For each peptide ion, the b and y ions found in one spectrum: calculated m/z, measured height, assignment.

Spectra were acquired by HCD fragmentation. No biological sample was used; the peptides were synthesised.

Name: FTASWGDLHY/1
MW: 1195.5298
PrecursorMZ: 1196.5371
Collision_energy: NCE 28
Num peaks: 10
319.140 81 y2
432.224 43 y3
547.251 19 y4
604.273 47 y5
765.320 25 b7
790.352 31 y6
877.384 25 y7
878.404 31 b8
948.421 32 y8
1015.463 100 b9

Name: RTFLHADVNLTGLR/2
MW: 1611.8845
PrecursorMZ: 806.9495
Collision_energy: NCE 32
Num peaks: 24
175.119 45 y1
345.224 4 y3
421.219 6 b7 2+
518.309 4 b4
527.775 20 b9 2+
548.299 10 y10 2+
584.317 10 b10 2+
604.841 4 y11 2+
655.367 6 b5
663.352 12 b12 2+
726.405 6 b6
772.468 100 y7
841.432 82 b7
887.495 12 y8
940.500 4 b8
958.532 22 y9
1054.543 4 b9
1095.591 16 y10
1167.627 4 b10
1208.675 4 y11
1325.696 10 b12
1355.743 6 y12
1438.780 14 b13
1456.791 14 y13

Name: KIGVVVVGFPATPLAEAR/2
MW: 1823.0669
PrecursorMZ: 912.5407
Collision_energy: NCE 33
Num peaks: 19
175.119 9 y1
242.186 3 b2
246.156 14 y2
375.199 24 y3
398.276 13 b4
497.345 24 b5
596.413 21 b6
656.373 14 y6
695.481 19 b7
752.503 6 b8
828.457 2 y8
899.571 12 b9
925.510 86 y9
1072.579 21 y10
1129.600 100 y11
1228.668 70 y12
1327.737 44 y13
1426.805 35 y14
1582.895 7 y16

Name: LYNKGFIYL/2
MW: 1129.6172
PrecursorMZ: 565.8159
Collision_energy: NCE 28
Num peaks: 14
132.102 26 y1
277.155 19 b2
295.165 75 y2
391.198 4 b3
418.737 2 b7 2+
500.269 1 b8 2+
519.293 4 b4
576.314 3 b5
723.382 53 b6
740.434 5 y6
836.466 100 b7
854.477 46 y7
999.530 27 b8
1017.540 19 y8

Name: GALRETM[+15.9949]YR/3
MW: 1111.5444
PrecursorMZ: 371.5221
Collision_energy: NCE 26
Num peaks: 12
129.066 12 b2
175.119 5 y1
338.182 15 y2
398.251 2 b4
436.208 20 y6 2+
485.218 7 y3
492.750 100 y7 2+
527.294 2 b5
528.269 4 y8 2+
586.265 3 y4
628.341 2 b6
715.308 2 y5

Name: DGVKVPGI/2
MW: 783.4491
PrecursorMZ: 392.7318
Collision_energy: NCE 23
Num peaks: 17
132.102 41 y1
173.056 18 b2
189.123 17 y2
272.124 9 b3
286.176 94 y3
298.674 8 b6 2+
306.708 9 y6 2+
327.184 6 b7 2+
335.218 2 y7 2+
385.245 7 y4
400.219 16 b4
499.287 78 b5
513.340 50 y5
596.340 10 b6
612.408 21 y6
653.362 100 b7
669.429 15 y7

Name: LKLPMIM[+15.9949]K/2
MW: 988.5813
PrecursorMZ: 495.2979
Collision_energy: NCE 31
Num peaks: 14
147.113 3 y1
242.186 49 b2
294.148 20 y2
318.166 5 y5 2+
355.270 36 b3
374.708 2 y6 2+
407.232 15 y3
438.756 9 y7 2+
538.273 5 y4
583.364 2 b5
635.326 100 y5
696.448 1 b6
748.410 54 y6
876.505 4 y7

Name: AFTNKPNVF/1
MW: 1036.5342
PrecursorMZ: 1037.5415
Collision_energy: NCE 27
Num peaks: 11
219.113 30 b2
320.160 23 b3
434.203 27 b4
476.250 52 y4
562.298 48 b5
604.345 43 y5
659.351 18 b6
718.388 18 y6
773.394 18 b7
819.436 20 y7
872.462 100 b8

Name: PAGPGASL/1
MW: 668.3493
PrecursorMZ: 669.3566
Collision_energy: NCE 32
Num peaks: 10
169.097 7 b2
219.134 6 y2
226.119 51 b3
323.171 5 b4
380.193 24 b5
444.245 100 y5
451.230 67 b6
501.267 83 y6
538.262 27 b7
572.304 15 y7

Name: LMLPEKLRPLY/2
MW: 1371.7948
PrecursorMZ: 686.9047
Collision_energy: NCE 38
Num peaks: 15
182.081 8 y1
245.132 51 b2
295.165 3 y2
358.216 1 b3
392.218 7 y3
395.253 3 y6 2+
508.300 25 y8 2+
548.319 9 y4
564.842 2 y9 2+
661.403 18 y5
789.498 39 y6
918.541 29 y7
1015.594 100 y8
1128.678 12 y9
1259.718 3 y10

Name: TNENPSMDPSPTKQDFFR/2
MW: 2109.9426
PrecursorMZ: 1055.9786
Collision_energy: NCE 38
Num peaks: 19
175.119 9 y1
216.098 28 b2
322.187 3 y2
345.140 15 b3
459.183 7 b4
469.256 31 y3
563.288 3 y9 2+
584.283 8 y4
611.814 11 y10 2+
712.341 10 y5
826.891 9 y14 2+
840.436 5 y6
941.484 3 y7
1038.537 21 y8
1125.569 6 y9
1222.621 100 y10
1337.648 7 y11
1555.721 1 y13
1652.774 5 y14

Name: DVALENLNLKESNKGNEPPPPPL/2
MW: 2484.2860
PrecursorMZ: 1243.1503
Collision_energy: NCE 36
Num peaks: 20
215.103 15 b2
229.155 26 y2
286.140 36 b3
326.207 71 y3
399.224 12 b4
423.260 100 y4
520.313 59 y5
528.266 8 b5
617.366 52 y6
642.309 6 b6
755.393 8 b7
869.436 2 b8
982.520 4 b9
983.497 4 b18 2+
1032.024 4 b19 2+
1045.568 1 y10
1080.550 3 b20 2+
1239.658 3 b11
1246.643 2 y12
1375.685 2 y13

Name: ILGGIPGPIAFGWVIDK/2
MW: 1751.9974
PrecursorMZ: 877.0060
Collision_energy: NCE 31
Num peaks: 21
147.113 3 y1
227.175 19 b2
262.140 7 y2
284.197 6 b3
341.218 79 b4
375.224 7 y3
454.302 9 b5
474.292 5 y4
573.321 10 y10 2+
601.832 1 y11 2+
650.358 32 y12 2+
660.372 4 y5
706.900 1 y13 2+
717.393 15 y6
864.461 16 y7
935.499 18 y8
1048.583 2 y9
1145.635 9 y10
1202.657 9 y11
1299.710 100 y12
1526.837 4 y15